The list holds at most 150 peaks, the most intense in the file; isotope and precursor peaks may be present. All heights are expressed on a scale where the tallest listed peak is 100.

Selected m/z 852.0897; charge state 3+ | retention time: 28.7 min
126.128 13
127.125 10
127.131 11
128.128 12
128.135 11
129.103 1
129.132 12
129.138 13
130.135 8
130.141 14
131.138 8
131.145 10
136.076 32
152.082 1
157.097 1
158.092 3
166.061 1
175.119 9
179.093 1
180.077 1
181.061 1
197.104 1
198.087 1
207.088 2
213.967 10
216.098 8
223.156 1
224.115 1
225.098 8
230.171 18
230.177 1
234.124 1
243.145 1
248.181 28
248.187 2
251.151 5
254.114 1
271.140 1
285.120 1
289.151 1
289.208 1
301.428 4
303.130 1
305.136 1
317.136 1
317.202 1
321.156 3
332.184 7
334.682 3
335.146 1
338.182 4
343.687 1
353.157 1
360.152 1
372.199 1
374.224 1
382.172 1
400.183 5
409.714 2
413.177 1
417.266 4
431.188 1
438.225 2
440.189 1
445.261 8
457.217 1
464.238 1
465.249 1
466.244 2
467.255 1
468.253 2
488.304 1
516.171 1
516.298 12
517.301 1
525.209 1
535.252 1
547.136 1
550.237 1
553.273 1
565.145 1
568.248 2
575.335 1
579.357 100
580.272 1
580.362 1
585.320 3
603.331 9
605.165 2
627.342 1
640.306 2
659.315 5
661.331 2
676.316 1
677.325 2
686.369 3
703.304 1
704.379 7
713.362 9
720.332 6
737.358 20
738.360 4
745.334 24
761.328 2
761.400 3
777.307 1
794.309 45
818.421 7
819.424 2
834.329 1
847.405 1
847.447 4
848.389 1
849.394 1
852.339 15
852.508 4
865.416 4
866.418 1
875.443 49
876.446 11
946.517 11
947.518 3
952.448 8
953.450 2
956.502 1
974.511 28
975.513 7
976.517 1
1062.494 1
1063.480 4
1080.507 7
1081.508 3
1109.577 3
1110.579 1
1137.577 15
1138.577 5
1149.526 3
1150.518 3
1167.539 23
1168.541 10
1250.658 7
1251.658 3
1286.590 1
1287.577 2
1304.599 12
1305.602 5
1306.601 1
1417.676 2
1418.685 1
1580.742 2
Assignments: 175.119 y1 | 338.182 y2 | 466.244 y3 | 553.273 y4 | 640.306 y5 | 737.358 y6 | 865.416 y7 | 952.448 y8 | 1080.507 y9 | 1167.539 y10 | 1304.599 y11 | 1417.676 y12 | 1580.742 y13 | 317.202 b1 | 374.224 b2 | 445.261 b3 | 516.298 b4 | 603.331 b5 | 704.379 b6 | 761.400 b7 | 818.421 b8 | 875.443 b9 | 974.511 b10 | 1137.577 b11 | 1250.658 b12 | 158.092 y1-NH3 | 321.156 y2-NH3 | 720.332 y6-NH3 | 847.405 y7-H2O | 848.389 y7-NH3 | 1062.494 y9-H2O | 1063.480 y9-NH3 | 1149.526 y10-H2O | 1286.590 y11-H2O | 1287.577 y11-NH3 | 585.320 b5-H2O | 686.369 b6-H2O | 956.502 b10-H2O | 289.208 a1 | 417.266 a3 | 488.304 a4 | 575.335 a5 | 847.447 a9 | 946.517 a10 | 1109.577 a11 | 129.103 GV-CO internal | 157.097 GV internal | 197.104 HS-CO internal | 198.087 SQ-H2O internal | 207.088 HS-H2O internal | 216.098 SQ internal | 223.156 LH-CO internal | 225.098 HS internal | 251.151 LH internal | 271.140 GGGV internal | 285.120 SQS-H2O internal | 303.130 SQS internal | 335.146 HSQ-H2O internal | 353.157 HSQ internal | 400.183 SQPS internal | 431.188 SQSQ internal | 440.189 HSQS internal | 136.076 imm Y | 230.171 tag ion | 126.128 reporter ion | 127.125 reporter ion | 127.131 reporter ion | 128.128 reporter ion | 128.135 reporter ion | 129.132 reporter ion | 129.138 reporter ion | 130.135 reporter ion | 130.141 reporter ion | 131.138 reporter ion | 131.145 reporter ion | 517.301 b4 isotope | 738.360 y6 isotope | 819.424 b8 isotope | 849.394 y7-NH3 isotope | 866.418 y7 isotope | 876.446 b9 isotope | 947.518 a10 isotope | 953.450 y8 isotope | 975.513 b10 isotope | 976.517 b10 2nd isotope | 1081.508 y9 isotope | 1110.579 a11 isotope | 1138.577 b11 isotope | 1168.541 y10 isotope | 1251.658 b12 isotope | 1305.602 y11 isotope | 1306.601 y11 2nd isotope | 1418.685 y12 isotope
Candidate peptides:
- [TMT6plex]-SGAASTGGGVYLHSQSQPSSQYR (confident, 99%)
Modified residues: a TMT 6/10/11-plex tag on the N-terminus
Elemental formula: C105[13C]4H169N32[15N]O38
Explained intensity: 65%
Protein match: FERM domain-containing protein 4A (Frmd4a, Q8BIE6)
Residues: 793-815
Residues whose order the peaks leave open: none

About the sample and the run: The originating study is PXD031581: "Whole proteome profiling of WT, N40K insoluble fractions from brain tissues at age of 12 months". Sample origin: Mus musculus. Proteolysis: trypsin. Fragment spectra were generated by HCD and measured on Q Exactive HF.